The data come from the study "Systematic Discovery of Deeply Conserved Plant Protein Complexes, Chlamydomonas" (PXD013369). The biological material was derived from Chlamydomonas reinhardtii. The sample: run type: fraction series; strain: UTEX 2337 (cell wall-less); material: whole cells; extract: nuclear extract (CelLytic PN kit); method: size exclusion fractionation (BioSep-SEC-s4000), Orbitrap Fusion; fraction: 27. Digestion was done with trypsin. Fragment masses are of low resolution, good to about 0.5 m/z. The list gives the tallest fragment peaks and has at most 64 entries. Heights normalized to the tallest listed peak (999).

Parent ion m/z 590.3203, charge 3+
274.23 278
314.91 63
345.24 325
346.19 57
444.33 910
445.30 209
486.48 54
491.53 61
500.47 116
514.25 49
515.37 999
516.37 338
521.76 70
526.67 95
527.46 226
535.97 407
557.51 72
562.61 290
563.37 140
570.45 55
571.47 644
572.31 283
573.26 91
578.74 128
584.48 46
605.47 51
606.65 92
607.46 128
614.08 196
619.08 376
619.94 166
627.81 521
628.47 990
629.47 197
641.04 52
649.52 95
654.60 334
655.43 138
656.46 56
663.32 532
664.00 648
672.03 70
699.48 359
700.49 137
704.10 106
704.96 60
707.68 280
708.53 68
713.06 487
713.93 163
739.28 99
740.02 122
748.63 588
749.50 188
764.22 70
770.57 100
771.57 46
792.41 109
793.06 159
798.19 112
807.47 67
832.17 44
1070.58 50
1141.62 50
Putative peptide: ANGLADRDWAALAVAVR
How sure: firm
Formula: C77H125N25O23
Monoisotopic mass: 1767.9380 Da
Bond coverage: 12 of 16
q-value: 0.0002
Organism: Chlamydomonas reinhardtii
Residues the ladder does not order: A1-N2, D6-W9
Fragment matches: 515.37 (y5), 628.47 (y6), 444.33 (y4), 571.47 (b11^2+), 748.63 (b15^2+), 663.32 (b13^2+), 627.81 (b12^2+), 713.06 (b14^2+), 535.97 (b10^2+), 619.08 (b12-H2O^2+), 699.48 (y7), 516.37 (y5 isotope), 654.60 (b13-H2O^2+), 345.24 (y3), 707.68 (y13^2+), 274.23 (y2), 445.30 (y4 isotope), 629.47 (y6 isotope), 700.49 (y7 isotope), 500.47 (b9^2+), 798.19 (b16^2+), 792.41 (y15^2+), 704.10 (b14-H2O^2+), 770.57 (y8), 672.03 (y12^2+), 764.22 (y14^2+), 314.91 (y6^2+), 605.47 (y11-H2O^2+), 1141.62 (b11), 1070.58 (b10), 514.25 (a6), 584.48 (parent-H2O^3+), 771.57 (y8 isotope)